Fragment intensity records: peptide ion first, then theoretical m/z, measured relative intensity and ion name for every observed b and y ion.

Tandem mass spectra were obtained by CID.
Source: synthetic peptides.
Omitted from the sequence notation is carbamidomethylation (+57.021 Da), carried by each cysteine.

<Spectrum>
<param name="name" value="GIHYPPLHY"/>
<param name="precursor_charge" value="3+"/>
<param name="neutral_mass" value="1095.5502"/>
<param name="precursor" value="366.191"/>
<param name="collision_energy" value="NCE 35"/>
<MZ>160.074 171.113 182.081 236.121 265.142 284.648 308.172 313.668 319.140 333.174 389.716 395.200 432.224 458.245 463.730 471.235 520.272 529.277 568.288 626.330 665.341 778.425 789.393</MZ>
<rel_int>1 1 16 1 3 41 2 4 4 7 1 1 12 100 18 9 2 42 4 1 1 1 1</rel_int>
<annotation>"y2++" "b2+" "y1+" "b4++" "y4++" "b5++" "b3+" "y5++" "y2+" "b6++" "b7++" "y6++" "y3+" "b8++" "y7++" "b4+" "y8++" "y4+" "b5+" "y5+" "b6+" "b7+" "y6+"</annotation>
</Spectrum>

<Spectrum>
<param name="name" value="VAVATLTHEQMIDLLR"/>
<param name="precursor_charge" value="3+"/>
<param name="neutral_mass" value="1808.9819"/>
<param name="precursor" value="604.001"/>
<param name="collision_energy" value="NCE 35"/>
<MZ>171.113 175.119 201.147 270.181 288.203 315.203 341.218 380.723 397.232 401.287 442.266 444.752 509.273 516.314 525.783 555.350 577.803 591.303 628.327 629.398 647.845 656.398 684.869 705.358 735.393 760.439 761.900 770.911 793.457 818.442 820.445 855.964 888.497 922.499 1017.540 1050.558 1154.599 1181.598</MZ>
<rel_int>1 1 1 4 1 1 4 1 1 3 1 2 3 9 9 6 9 7 16 10 3 2 11 3 35 6 6 62 3 1 100 12 1 1 1 2 1 1</rel_int>
<annotation>"b2+" "y1+" "y3++" "b3+" "y2+" "y5++" "b4+" "y6++" "b8++" "y3+" "b5+" "y7++" "y8++" "y4+" "b10++" "b6+" "y9++" "b11++" "y10++" "y5+" "b12++" "b7+" "y11++" "b13++" "y12++" "y6+" "b14++" "y13++" "b8+" "b15++" "y14++" "y15++" "y7+" "b9+" "y8+" "b10+" "y9+" "b11+"</annotation>
</Spectrum>

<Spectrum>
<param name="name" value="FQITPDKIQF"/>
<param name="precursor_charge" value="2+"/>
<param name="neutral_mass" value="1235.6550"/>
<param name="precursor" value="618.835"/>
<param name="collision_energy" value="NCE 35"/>
<MZ>276.134 294.145 374.205 389.218 407.229 472.266 490.266 535.324 536.295 545.301 587.319 650.351 702.346 747.404 830.441 848.451 943.525 961.535 1071.583 1089.594</MZ>
<rel_int>66 10 1 22 3 21 44 20 100 4 5 1 2 57 5 47 38 54 15 1</rel_int>
<annotation>"b2+" "y2+" "y6++" "b3+" "y3+" "b8++" "b4+" "y4+" "b9++" "y9++" "b5+" "y5+" "b6+" "y6+" "b7+" "y7+" "b8+" "y8+" "b9+" "y9+"</annotation>
</Spectrum>

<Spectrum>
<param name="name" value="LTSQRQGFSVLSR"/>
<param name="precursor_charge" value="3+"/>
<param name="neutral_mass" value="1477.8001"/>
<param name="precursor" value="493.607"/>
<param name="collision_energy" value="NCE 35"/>
<MZ>175.119 188.121 215.139 237.655 262.151 281.171 293.669 302.171 354.706 357.698 375.235 383.216 386.209 430.230 447.246 459.743 474.303 503.259 525.296 552.793 561.336 586.331 589.325 609.336 632.841 652.852 683.365 708.404 714.389 765.425 771.411 893.484 918.479 1005.511 1104.580</MZ>
<rel_int>1 1 8 1 2 1 1 1 1 1 9 1 2 1 1 7 5 1 4 3 14 1 6 1 100 1 17 1 1 2 1 1 1 1 1</rel_int>
<annotation>"y1+" "y3++" "b2+" "y4++" "y2+" "y5++" "b5++" "b3+" "y6++" "b6++" "y3+" "y7++" "b7++" "b4+" "y8++" "b8++" "y4+" "b9++" "y9++" "b10++" "y5+" "b5+" "y10++" "b11++" "y11++" "b12++" "y12++" "y6+" "b6+" "y7+" "b7+" "y8+" "b8+" "b9+" "b10+"</annotation>
</Spectrum>

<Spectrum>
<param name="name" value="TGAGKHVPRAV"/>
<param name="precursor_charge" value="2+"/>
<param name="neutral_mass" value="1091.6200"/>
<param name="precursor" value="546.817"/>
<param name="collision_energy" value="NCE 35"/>
<MZ>159.076 230.114 271.176 287.135 326.182 339.706 345.224 403.753 415.230 432.264 442.277 452.759 467.783 488.278 496.293 541.346 552.289 651.357 678.405 748.410 806.500 863.521 904.511 934.558</MZ>
<rel_int>1 1 1 6 1 10 4 3 22 12 85 12 10 8 9 30 1 46 100 2 3 3 1 1</rel_int>
<annotation>"b2+" "b3+" "y5++" "b4+" "b7++" "y6++" "y3+" "y7++" "b5+" "y8++" "y4+" "b9++" "y9++" "b10++" "y10++" "y5+" "b6+" "b7+" "y6+" "b8+" "y7+" "y8+" "b9+" "y9+"</annotation>
</Spectrum>

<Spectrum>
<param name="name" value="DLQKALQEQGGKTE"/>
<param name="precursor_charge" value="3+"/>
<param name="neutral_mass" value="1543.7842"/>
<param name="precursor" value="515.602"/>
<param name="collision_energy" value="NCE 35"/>
<MZ>148.060 189.105 229.118 243.140 246.127 249.108 310.156 335.200 357.177 374.677 377.203 399.229 434.225 438.707 463.751 485.272 491.246 495.249 527.780 530.767 556.291 556.309 584.801 594.815 619.305 648.849 658.844 669.393 699.373 715.386 748.347 797.452 876.406 926.494 989.490 1054.553 1060.527 1111.574 1168.596 1296.691</MZ>
<rel_int>5 1 26 3 2 7 9 2 17 16 5 22 38 41 43 13 100 20 32 10 25 25 6 40 22 17 82 41 69 9 21 27 1 8 1 1 1 1 1 1</rel_int>
<annotation>"y1+" "y3++" "b2+" "b4++" "y5++" "y2+" "y6++" "b6++" "b3+" "y7++" "y3+" "b7++" "y4+" "y8++" "b8++" "b4+" "y5+" "y9++" "b9++" "y10++" "b10++" "b5+" "b11++" "y11++" "y6+" "b12++" "y12++" "b6+" "b13++" "y13++" "y7+" "b7+" "y8+" "b8+" "y9+" "b9+" "y10+" "b10+" "b11+" "b12+"</annotation>
</Spectrum>

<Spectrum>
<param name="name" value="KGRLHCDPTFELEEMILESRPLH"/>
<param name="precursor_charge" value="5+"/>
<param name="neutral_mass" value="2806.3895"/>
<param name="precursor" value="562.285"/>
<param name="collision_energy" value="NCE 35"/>
<MZ>156.077 186.124 198.127 228.158 261.661 269.161 284.496 289.813 296.688 305.177 322.164 322.191 342.225 355.847 365.871 366.214 369.698 376.703 404.870 408.885 426.240 434.216 447.884 451.899 455.309 482.743 482.782 485.578 489.594 522.315 528.593 532.608 533.267 548.303 571.607 592.368 606.801 609.347 612.824 615.287 615.313 671.322 677.345 690.676 727.864 733.887 738.389 739.350 752.398 762.701 792.385 798.409 851.473 856.907 867.425 871.943 874.765 893.772 922.427 922.467 964.478 964.557 1028.506 1035.511 1108.522 1311.644 1353.683 1454.721</MZ>
<rel_int>1 1 1 1 1 1 1 1 1 4 1 1 1 4 7 7 9 1 2 5 20 6 46 9 1 30 30 15 35 7 31 3 21 34 19 2 18 3 87 15 15 100 81 8 43 38 3 1 1 2 21 10 1 16 1 5 1 1 5 5 1 1 1 1 1 1 1 1</rel_int>
<annotation>"y1+" "b2+" "b5+++" "b4++" "y4++" "y2+" "y7+++" "b7+++" "b5++" "y5++" "b8+++" "y8+++" "b3+" "b9+++" "y9+++" "y3+" "y6++" "b6++" "b10+++" "y10+++" "y7++" "b7++" "b11+++" "y11+++" "b4+" "b8++" "y8++" "b12+++" "y12+++" "y4+" "b13+++" "y13+++" "b9++" "y9++" "b14+++" "b5+" "b10++" "y5+" "y10++" "b15+++" "y15+++" "b11++" "y11++" "b17+++" "b12++" "y12++" "y6+" "y18+++" "b6+" "b19+++" "b13++" "y13++" "y7+" "b14++" "b7+" "y14++" "y21+++" "y22+++" "b15++" "y15++" "b8+" "y8+" "y17++" "b17++" "y18++" "y21++" "y11+" "b12+"</annotation>
</Spectrum>

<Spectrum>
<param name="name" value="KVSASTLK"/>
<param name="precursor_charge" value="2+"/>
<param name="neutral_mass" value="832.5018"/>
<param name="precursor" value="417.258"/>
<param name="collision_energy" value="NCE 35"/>
<MZ>147.113 228.171 237.140 260.160 260.197 315.203 344.205 353.211 361.245 386.240 448.277 473.272 519.314 574.320 606.346 687.404 705.414</MZ>
<rel_int>11 9 1 2 2 4 4 4 2 7 5 5 9 6 100 15 87</rel_int>
<annotation>"y1+" "b2+" "b5++" "y5++" "y2+" "b3+" "b7++" "y7++" "y3+" "b4+" "y4+" "b5+" "y5+" "b6+" "y6+" "b7+" "y7+"</annotation>
</Spectrum>

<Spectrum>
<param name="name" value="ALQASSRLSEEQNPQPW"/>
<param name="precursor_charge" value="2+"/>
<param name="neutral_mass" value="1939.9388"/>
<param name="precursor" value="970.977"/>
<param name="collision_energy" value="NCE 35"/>
<MZ>302.150 313.187 384.224 414.240 430.208 471.256 522.278 527.261 558.288 641.304 650.828 692.336 707.850 714.389 756.376 769.363 779.368 814.887 820.405 827.473 868.932 898.405 914.505 935.458 1027.448 1043.548 1114.480 1172.591 1227.564 1300.649 1383.665 1414.692 1470.697 1511.745 1557.729 1628.766 1639.803 1756.825</MZ>
<rel_int>43 1 1 1 3 1 1 33 1 21 1 2 7 11 4 11 2 3 21 17 12 25 17 6 8 41 9 22 7 47 2 90 4 2 3 2 100 1</rel_int>
<annotation>"y2+" "b3+" "b4+" "b8++" "y3+" "b5+" "b10++" "y4+" "b6+" "y5+" "b12++" "y11++" "b13++" "b7+" "b14++" "y6+" "y13++" "y14++" "b15++" "b8+" "b16++" "y7+" "b9+" "y16++" "y8+" "b10+" "y9+" "b11+" "y10+" "b12+" "y11+" "b13+" "y12+" "b14+" "y13+" "y14+" "b15+" "y15+"</annotation>
</Spectrum>